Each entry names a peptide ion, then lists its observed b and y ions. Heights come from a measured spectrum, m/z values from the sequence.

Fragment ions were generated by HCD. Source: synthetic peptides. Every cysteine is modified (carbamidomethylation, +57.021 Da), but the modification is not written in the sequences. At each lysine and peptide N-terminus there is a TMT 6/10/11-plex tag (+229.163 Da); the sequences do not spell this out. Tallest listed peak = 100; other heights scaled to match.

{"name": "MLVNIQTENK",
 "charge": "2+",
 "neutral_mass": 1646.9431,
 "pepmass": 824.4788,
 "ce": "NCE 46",
 "ions": [[361.211, 100, "b(1)"], [376.276, 13, "y(1)"], [474.295, 65, "b(2)"], [490.319, 12, "y(2)"], [573.363, 29, "b(3)"], [619.361, 5, "y(3)"], [687.406, 32, "b(4)"], [720.409, 6, "y(4)"], [800.490, 4, "b(5)"], [848.468, 2, "y(5)"], [928.549, 2, "b(6)"]]}

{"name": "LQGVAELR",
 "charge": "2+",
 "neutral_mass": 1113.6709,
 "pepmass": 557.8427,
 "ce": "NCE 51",
 "ions": [[175.119, 100, "y(1)"], [288.203, 63, "y(2)"], [343.254, 38, "b(1)"], [417.246, 3, "y(3)"], [471.313, 39, "b(2)"], [488.283, 6, "y(4)"], [528.334, 79, "b(3)"], [587.351, 2, "y(5)"], [627.403, 37, "b(4)"], [644.373, 6, "y(6)"], [698.440, 15, "b(5)"], [772.431, 3, "y(7)"], [827.482, 3, "b(6)"]]}

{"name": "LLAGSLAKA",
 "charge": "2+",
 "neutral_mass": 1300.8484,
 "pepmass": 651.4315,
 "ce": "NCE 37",
 "ions": [[343.254, 100, "b(1)"], [447.313, 29, "y(2)"], [456.338, 65, "b(2)"], [518.350, 29, "y(3)"], [527.375, 44, "b(3)"], [584.397, 14, "b(4)"], [606.908, 37, "b(8) 2+"], [631.434, 14, "y(4)"], [671.429, 24, "b(5)"], [718.466, 14, "y(5)"], [775.488, 47, "y(6)"], [784.513, 21, "b(6)"], [846.525, 54, "y(7)"], [855.550, 19, "b(7)"], [959.609, 57, "y(8)"]]}

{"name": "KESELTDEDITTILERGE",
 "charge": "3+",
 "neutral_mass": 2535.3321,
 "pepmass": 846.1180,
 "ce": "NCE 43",
 "ions": [[148.060, 3, "y(1)"], [205.082, 5, "y(2)"], [294.218, 10, "b(1) 2+"], [358.739, 26, "b(2) 2+"], [361.183, 35, "y(3)"], [402.255, 22, "b(3) 2+"], [466.776, 97, "b(4) 2+"], [490.226, 11, "y(4)"], [523.318, 28, "b(5) 2+"], [573.842, 14, "b(6) 2+"], [587.428, 16, "b(1)"], [603.310, 22, "y(5)"], [631.356, 75, "b(7) 2+"], [695.877, 16, "b(8) 2+"], [753.390, 100, "b(9) 2+"], [803.503, 5, "b(3)"], [809.932, 6, "b(10) 2+"], [817.441, 22, "y(7)"], [918.489, 33, "y(8)"], [932.545, 14, "b(4)"], [1031.573, 29, "y(9)"], [1045.629, 4, "b(5)"], [1146.600, 11, "y(10)"], [1261.704, 5, "b(7)"], [1275.643, 10, "y(11)"], [1390.670, 4, "y(12)"], [1491.717, 2, "y(13)"], [1505.774, 5, "b(9)"]]}